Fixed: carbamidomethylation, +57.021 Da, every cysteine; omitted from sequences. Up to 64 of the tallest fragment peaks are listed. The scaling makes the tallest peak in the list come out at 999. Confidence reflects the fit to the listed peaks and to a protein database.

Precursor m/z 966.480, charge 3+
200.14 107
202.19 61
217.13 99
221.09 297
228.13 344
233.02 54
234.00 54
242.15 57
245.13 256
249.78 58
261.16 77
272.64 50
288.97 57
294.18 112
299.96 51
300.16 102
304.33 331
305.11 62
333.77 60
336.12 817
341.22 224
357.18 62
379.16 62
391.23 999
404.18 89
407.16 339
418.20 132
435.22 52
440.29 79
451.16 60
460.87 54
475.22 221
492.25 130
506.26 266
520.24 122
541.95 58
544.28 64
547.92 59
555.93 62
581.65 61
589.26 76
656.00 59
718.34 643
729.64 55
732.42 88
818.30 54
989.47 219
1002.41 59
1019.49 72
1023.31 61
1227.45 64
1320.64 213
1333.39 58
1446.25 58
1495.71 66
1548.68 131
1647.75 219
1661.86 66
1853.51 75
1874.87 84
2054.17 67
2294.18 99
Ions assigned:
294.18: y2 +FK
391.23: y3 +P
506.26: y4 +D
718.34: y6 +PD
989.47: y8 +RD
1495.71: y12
1019.49: y17++
221.09: b2 +GY
336.12: b3 +D
407.16: b4 +A
520.24: b5 +L
379.16: a4
492.25: a5
200.14: int. LN-CO
217.13: int. PF-CO
228.13: int. LN
245.13: int. PF
300.16: int. DAL
341.22: int. LLN
440.29: int. LNIV
Best candidate: GYDALLNIVLDNTTEYLRDPDDPFK 90%
Modified residues: none; Intensity explained: 60%; Order taken from the database: G1-Y2, L6-I8, V9-T13, T14-L17, R18-D19, P20-D21, F24-K25

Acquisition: Peptides were produced with trypsin as the protease. Measurements were performed with Q Exactive as the instrument.